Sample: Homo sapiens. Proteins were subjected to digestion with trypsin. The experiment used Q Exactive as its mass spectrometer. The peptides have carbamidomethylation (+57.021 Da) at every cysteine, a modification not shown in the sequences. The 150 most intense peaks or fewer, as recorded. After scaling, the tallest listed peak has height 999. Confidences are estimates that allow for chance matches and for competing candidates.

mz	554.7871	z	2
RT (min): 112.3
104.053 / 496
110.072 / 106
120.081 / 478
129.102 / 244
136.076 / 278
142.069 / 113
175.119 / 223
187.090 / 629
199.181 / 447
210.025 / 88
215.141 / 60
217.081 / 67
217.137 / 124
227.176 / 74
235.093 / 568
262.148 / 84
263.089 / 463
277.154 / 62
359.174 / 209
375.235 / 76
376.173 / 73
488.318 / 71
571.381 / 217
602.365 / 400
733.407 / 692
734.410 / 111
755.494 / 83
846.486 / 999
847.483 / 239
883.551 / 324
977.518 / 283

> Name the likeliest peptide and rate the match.
MMLMNLISR (secure, 99%)

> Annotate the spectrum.
mz,ion
846.486,y7
733.407,y6
235.093,a2
104.053,imm M
263.089,b2
199.181,internal LI-CO
602.365,y5
977.518,y8
847.483,y7 M+1
175.119,y1
359.174,internal LMN
734.410,y6 M+1
262.148,y2
375.235,y3
227.176,internal LI
376.173,b3
488.318,y4

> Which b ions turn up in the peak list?
b2 and b3.

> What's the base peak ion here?
m/z 846.486 is identified as y7, representing the last 7 residues (LMNLISR), charge 1+.